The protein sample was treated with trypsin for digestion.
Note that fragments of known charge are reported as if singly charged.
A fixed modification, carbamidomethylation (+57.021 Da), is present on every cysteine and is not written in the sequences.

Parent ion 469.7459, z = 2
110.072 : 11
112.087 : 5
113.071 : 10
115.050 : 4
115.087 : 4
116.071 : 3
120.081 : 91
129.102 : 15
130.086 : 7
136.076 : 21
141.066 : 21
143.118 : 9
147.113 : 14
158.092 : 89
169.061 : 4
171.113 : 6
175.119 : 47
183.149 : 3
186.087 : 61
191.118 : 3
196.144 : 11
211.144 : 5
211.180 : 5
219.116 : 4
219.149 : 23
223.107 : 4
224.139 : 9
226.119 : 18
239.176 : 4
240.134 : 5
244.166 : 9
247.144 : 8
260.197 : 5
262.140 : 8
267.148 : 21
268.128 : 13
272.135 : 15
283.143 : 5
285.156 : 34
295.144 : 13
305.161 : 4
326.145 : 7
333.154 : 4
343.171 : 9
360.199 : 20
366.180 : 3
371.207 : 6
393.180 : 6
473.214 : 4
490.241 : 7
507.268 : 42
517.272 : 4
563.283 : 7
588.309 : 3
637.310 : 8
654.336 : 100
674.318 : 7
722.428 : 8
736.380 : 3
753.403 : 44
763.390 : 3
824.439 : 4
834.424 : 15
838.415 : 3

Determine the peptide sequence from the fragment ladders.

Precursor at m/z 469.7459 and 2+, hence neutral mass 937.477 Da.

Stepping through the y ions from the C-terminus, beginning from water plus a proton (19.018):
y1 175.119: +156.101 = R
y3 360.199: +185.080 = tentatively A + N, or G + Q, order unknown
y4 507.268: +147.069 = F
y5 654.336: +147.068 = F
y6 753.403: +99.067 = V
y7 824.439: +71.036 = A
Between the last y ion and the whole peptide (MH+): 114.05 = N

b-ion series, N-terminus onward, starting at 1.007 (a proton):
b2 186.087: +185.080 = tentatively A + N, or G + Q, order unknown
b3 285.156: +99.069 = V

The steps fix NAVFF(185.080 Da)R, where a mass stands for residues that they leave open.

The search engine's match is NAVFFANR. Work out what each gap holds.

Gap 185.080 -> AN (185.080)
Its calculated mass is 937.477 Da, and the precursor gives 937.477.

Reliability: confident, 99%
Peak labels:
| m/z | ion |
|---|---|
| 175.119 | y1 +R |
| 360.199 | y3 +AN |
| 507.268 | y4 +F |
| 654.336 | y5 +F |
| 753.403 | y6 +V |
| 824.439 | y7 +A |
| 186.087 | b2 +NA |
| 285.156 | b3 +V |
| 272.135 | y2-17 |
| 343.171 | y3-17 |
| 490.241 | y4-17 |
| 637.310 | y5-17 |
| 736.380 | y6-17 |
| 169.061 | b2-17 |
| 267.148 | b3-18 |
| 268.128 | b3-17 |
| 158.092 | a2 |
| 143.118 | int AV-28 |
| 171.113 | int AV |
| 219.149 | int VF-28 |
| 247.144 | int VF |
| 295.144 | int FF |
| 333.154 | int FAN |
| 366.180 | int FFA |
| 112.087 | immonium R-17 |
| 120.081 | immonium F |